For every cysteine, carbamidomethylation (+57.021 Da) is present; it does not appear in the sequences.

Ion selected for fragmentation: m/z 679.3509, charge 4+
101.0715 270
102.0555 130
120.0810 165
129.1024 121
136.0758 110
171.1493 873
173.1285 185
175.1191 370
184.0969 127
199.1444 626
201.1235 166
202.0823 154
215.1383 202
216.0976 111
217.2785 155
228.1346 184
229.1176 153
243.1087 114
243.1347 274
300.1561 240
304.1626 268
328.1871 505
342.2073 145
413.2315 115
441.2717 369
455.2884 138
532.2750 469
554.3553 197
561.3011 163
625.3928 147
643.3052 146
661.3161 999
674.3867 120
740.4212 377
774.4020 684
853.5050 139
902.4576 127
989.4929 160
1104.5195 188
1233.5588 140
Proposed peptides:
  VVELLADIVQNSSLEDSQIEK(succ)ER (confidence 99%)
Molecular formula: C115H192N30O45
Monoisotopic mass: 2713.3658 Da
Precursor mass error: +3.2 ppm
Matched intensity: 88%
Residues the ladder does not order: V9-L14
Peak identities: y4+ 661.32, a2+ 171.15, y5+ 774.40, b2+ 199.14, b3+ 328.19, y3+ 532.28, b7+ 740.42, y1+ 175.12, b4+ 441.27, internal EL 243.13, Q immonium 101.07, y2+ 304.16, internal LAD 300.16, internal EL-CO 215.14, b5+ 554.36, y8+ 1104.52, internal SL-CO 173.13, internal VQ 228.13, internal SL 201.12, y7+ 989.49, internal NS 202.08, internal VE 229.12, b6+ 625.39, y4-H2O+ 643.31, y9+ 1233.56, b8+ 853.51, internal VELL 455.29, E immonium 102.06, y6+ 902.46, internal QN 243.11, internal SQ 216.10

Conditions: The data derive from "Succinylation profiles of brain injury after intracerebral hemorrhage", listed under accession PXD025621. Material from Mus musculus was analysed. The study asks how lysine succinylation of brain proteins changes after intracerebral hemorrhage in mice. Hemorrhage was induced by collagenase injection into the left striatum, with saline-injected sham controls. Brain tissue was taken 3 days later for label-free quantitative succinylproteomics, with three biological replicates per group. Brain tissue lysed in urea buffer with nicotinamide and trichostatin A, trypsin-digested, succinyllysine peptides enriched with antibody beads, C18 ZipTip desalting; EASY-nLC 1200 reverse-phase gradient, Q Exactive HF(-X) data-dependent HCD, label-free quantification. Recorded for this sample: strain: C57BL/6; material: brain tissue; treatment: sham (saline injection); time: 3 days after surgery; extract: succinyllysine-enriched peptides. The proteins were cleaved with trypsin. Instrument: Q Exactive HF; fragmentation: HCD.